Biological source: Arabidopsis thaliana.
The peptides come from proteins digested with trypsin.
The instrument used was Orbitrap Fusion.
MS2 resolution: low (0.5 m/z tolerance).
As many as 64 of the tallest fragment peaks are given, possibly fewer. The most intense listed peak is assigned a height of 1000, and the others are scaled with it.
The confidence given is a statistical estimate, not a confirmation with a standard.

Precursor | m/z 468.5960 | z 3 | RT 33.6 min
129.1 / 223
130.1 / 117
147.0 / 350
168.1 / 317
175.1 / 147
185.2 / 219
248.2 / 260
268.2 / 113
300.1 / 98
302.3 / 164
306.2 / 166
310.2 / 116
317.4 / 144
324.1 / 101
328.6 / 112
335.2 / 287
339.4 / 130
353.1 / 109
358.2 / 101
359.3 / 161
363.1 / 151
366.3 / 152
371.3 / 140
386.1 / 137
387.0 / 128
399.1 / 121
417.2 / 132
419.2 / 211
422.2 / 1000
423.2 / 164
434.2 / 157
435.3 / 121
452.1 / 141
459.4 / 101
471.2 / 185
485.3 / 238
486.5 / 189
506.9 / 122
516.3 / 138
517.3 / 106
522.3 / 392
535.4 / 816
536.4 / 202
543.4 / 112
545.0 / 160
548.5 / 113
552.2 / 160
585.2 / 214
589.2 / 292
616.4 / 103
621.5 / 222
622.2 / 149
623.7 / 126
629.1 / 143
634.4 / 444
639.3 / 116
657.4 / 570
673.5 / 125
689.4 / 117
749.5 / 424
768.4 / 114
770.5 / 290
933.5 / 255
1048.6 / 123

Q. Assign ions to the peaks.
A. y1 (147.0); y2 (248.2); y3 (335.2); y3²⁺ (168.1); y4 (422.2); y5 (535.4); y5²⁺ (268.2); y6 (634.4); y9 (933.5); y10 (1048.6); b4 (471.2); b6 (657.4); b7 (770.5); b7²⁺ (386.1); y1-H2O (129.1); b6-H2O (639.3); y4 13C (423.2); y5 13C (536.4)

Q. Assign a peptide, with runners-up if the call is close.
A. INKDGELVISSTK
Reliability: very high, 99%

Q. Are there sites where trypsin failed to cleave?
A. 1, C-terminal to K3.

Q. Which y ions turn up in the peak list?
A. y1, y2, y3, y4, y5, y6, y9 and y10.

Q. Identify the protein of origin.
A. Prokaryotic-type class I peptide chain release factors domain-containing protein (AXX17_At1g56150, A0A178W3I9), residues 154 to 166; the same sequence is also encoded elsewhere (other genes: 5).

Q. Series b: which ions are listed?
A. b4, b6 and b7.